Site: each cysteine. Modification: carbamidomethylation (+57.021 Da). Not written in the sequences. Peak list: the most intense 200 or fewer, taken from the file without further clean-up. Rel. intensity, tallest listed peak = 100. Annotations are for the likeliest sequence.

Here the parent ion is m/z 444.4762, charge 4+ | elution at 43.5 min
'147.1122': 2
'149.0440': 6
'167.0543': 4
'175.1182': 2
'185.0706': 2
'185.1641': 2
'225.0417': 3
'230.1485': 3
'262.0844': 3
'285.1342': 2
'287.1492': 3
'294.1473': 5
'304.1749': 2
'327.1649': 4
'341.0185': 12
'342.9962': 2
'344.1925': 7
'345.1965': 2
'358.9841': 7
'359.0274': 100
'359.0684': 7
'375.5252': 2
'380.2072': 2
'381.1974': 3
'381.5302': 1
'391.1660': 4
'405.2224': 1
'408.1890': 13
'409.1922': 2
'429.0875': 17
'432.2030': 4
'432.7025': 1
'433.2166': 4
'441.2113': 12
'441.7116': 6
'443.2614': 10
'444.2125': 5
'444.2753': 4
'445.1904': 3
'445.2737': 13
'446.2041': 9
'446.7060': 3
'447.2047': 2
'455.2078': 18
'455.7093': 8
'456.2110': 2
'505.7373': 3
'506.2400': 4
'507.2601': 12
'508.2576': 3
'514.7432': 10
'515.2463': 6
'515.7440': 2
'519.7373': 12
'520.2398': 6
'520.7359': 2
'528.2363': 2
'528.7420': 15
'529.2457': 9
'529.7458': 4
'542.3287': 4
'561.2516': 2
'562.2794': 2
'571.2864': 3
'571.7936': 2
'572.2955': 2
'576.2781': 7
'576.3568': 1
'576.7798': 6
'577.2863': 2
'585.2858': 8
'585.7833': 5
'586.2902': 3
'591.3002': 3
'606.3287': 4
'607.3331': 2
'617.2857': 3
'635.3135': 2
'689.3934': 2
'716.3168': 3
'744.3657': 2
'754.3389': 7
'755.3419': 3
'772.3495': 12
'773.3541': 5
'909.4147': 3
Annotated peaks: 147.1122 y1 +K, 294.1473 y2 +M[+15.9949], 408.1890 y3 +N, 507.2601 y4 +V, 606.3287 y5 +V, 304.1749 b2 +FR, 433.2166 b3 +E, 772.3495 b5 +W[+15.9949]H, 909.4147 b6 +H, 455.2078 b6++, 528.7420 b7++ +F, 585.2858 b8++ +L, 230.1485 y2-CH4SO, 344.1925 y3-CH4SO, 391.1660 y3-NH3, 443.2614 y4-CH4SO, 542.3287 y5-CH4SO, 562.2794 y9-NH3++, 287.1492 b2-NH3, 617.2857 b4-H2O, 754.3389 b5-H2O, 446.2041 b6-H2O++, 519.7373 b7-H2O++, 576.2781 b8-H2O++, 405.2224 a3, 345.1965 y3-CH4SO 13C, 409.1922 y3 13C, 446.7060 b6-H2O++ 13C, 447.2047 b6-H2O++ 13C2, 455.7093 b6++ 13C, 456.2110 b6++ 13C2, 520.2398 b7-H2O++ 13C, 529.2457 b7++ 13C, 529.7458 b7++ 13C2, 576.7798 b8-H2O++ 13C, 577.2863 b8-H2O++ 13C2, 585.7833 b8++ 13C, 586.2902 b8++ 13C2, 607.3331 y5 13C, 755.3419 b5-H2O 13C, 773.3541 b5 13C
Possible identities:
  FREW[+15.9949]HHFLVVNM[+15.9949]K [medium, 65%]
  FREWH[+15.9949]HFLVVNM[+15.9949]K [very low, 10%]
Same sequence; the site is what is uncertain.
Precursor neutral mass: 1773.876 Da

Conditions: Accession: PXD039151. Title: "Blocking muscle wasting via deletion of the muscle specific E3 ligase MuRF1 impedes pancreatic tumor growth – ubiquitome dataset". This sample is of Mus musculus origin. Sample conditions: material: tibialis anterior muscle (pooled); extract: diGly (K-ε-GG) ubiquitin remnant peptide enrichment. Protein digestion was performed with trypsin. Instrument: Orbitrap Fusion Lumos; fragmentation: HCD.